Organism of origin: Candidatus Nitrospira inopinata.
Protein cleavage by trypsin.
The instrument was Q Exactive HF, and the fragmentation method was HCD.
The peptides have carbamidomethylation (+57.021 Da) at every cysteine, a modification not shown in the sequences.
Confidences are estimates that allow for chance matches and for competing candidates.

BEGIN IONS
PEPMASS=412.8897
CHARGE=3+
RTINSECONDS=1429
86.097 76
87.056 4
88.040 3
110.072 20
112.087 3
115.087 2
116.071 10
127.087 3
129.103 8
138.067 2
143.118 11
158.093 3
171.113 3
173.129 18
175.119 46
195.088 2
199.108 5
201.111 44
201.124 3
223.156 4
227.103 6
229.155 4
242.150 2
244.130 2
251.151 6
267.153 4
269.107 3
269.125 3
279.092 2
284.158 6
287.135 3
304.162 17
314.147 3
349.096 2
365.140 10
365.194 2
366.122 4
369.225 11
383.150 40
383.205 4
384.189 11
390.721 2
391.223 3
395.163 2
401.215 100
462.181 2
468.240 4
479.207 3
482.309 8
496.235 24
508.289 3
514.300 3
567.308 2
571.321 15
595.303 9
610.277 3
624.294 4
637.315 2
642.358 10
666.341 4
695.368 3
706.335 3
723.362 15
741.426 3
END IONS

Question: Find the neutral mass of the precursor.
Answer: The m/z less the proton mass (1.00728), all multiplied by 3, is 1235.647 Da.

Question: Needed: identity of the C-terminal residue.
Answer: Arginine (R)

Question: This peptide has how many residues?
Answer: It contains 11 residues.

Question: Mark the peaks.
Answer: 175.119 y1; 304.162 y2; 401.215 y3; 201.111 y3++; 514.300 y4; 571.321 y5; 642.358 y6; 741.426 y7; 383.150 b3; 496.235 b4; 595.303 b5; 666.341 b6; 723.362 b7; 158.093 y1-NH3; 287.135 y2-NH3; 383.205 y3-H2O; 384.189 y3-NH3; 365.140 b3-H2O; 366.122 b3-NH3; 479.207 b4-NH3; 706.335 b7-NH3; 87.056 a1; 468.240 a4; 567.308 a5; 695.368 a7; 143.118 VA-CO internal; 171.113 VA internal; 199.108 PE-CO internal; 223.156 HI-CO internal; 227.103 PE internal; 242.150 AGL internal; 251.151 HI internal; 269.107 MH internal; 86.097 Imm-L/I; 110.072 Imm-H; 112.087 Imm-R-NH3

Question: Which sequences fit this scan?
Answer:
  NMHIVAGLPER, 99%

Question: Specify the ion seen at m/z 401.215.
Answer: m/z: 401.215 | Ion: y3 | Description: the last 3 residues (PER), charge 1+

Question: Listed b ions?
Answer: b3, b4, b5, b6 and b7.

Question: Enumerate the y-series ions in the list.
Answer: y1, y2, y3, y4, y5, y6 and y7.